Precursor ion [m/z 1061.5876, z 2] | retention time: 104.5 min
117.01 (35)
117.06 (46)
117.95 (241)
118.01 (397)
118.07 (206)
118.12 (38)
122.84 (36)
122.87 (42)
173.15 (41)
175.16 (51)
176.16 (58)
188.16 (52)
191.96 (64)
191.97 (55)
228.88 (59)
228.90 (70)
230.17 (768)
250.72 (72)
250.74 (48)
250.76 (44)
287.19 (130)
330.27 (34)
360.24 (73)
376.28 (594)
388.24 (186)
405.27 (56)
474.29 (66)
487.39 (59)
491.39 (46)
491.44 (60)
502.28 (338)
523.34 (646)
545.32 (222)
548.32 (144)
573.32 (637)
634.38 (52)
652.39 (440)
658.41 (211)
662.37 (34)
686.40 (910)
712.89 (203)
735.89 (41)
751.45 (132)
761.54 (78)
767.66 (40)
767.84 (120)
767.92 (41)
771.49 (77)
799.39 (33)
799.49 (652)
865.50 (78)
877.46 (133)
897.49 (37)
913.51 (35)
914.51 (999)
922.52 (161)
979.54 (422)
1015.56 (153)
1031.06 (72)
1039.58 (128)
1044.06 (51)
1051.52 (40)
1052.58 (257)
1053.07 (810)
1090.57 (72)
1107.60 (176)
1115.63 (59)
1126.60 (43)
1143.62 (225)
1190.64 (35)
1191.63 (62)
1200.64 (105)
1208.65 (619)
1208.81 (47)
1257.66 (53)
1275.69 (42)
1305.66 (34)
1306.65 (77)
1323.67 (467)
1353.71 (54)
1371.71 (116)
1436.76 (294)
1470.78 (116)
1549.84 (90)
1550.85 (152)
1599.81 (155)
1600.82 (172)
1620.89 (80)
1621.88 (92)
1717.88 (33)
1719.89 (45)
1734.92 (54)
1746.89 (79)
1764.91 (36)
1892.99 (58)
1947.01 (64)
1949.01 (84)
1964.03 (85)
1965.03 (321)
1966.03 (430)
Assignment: [TMT6plex]-GTNALIDTQGGNVEFK[TMT6plex]
Probability: 0.99
Lower-ranked matches: none close
PTMs: a TMT 6/10/11-plex tag on the N-terminus and a TMT 6/10/11-plex tag on K16; Calculated monoisotopic mass: 2121.1472 Da; Explained intensity: 74%; Cleavages seen: 15 of 15; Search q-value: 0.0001; Residues the ladder does not order: none
Ion assignments: 914.51 = b7, 686.40 = b5, 1053.07 = precursor-NH3++, 230.17 = tag ion, 799.49 = b6, 523.34 = y2, 573.32 = b4, 1208.65 = y9, 376.28 = y1, 1323.67 = y10, 652.39 = y3, 979.54 = y7, 502.28 = b3, 1436.76 = y11, 1052.58 = precursor-H2O++, 1143.62 = b9, 545.32 = a4, 658.41 = a5, 388.24 = b2, 1107.60 = y8, 1600.82 = b14 13C, 922.52 = y6, 1599.81 = b14, 1015.56 = b8, 1550.85 = y12 13C, 751.45 = y4, 287.19 = b1, 1470.78 = b13, 1371.71 = b12, 1200.64 = b10, 1621.88 = y13 13C, 1549.84 = y12, 1620.89 = y13, 1746.89 = b15, 865.50 = y5, 771.49 = a6, 1306.65 = y10-NH3, 360.24 = a2, 1090.57 = y8-NH3, 474.29 = a3, 1191.63 = y9-NH3, 1115.63 = a9, 1353.71 = b12-H2O, 1734.92 = y14, 1257.66 = b11, 634.38 = y3-H2O, 1126.60 = b9-NH3, 897.49 = b7-NH3, 1190.64 = y9-H2O, 1305.66 = y10-H2O, 1717.88 = y14-NH3

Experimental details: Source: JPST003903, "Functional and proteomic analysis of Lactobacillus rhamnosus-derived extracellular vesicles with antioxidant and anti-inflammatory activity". The sample was taken from Lacticaseibacillus rhamnosus. Conditions of this sample: strain: BS-Pro-8 (KCTC 15876BP); material: bacterial vesicles (extracellular vesicles and cell-derived vesicles, pooled); method: TMT 6-plex, nano-LC C18, Orbitrap Exploris 480; tmt channels: extracellular vesicles and cell-derived vesicles. Protease: trypsin. Acquired with HCD fragmentation.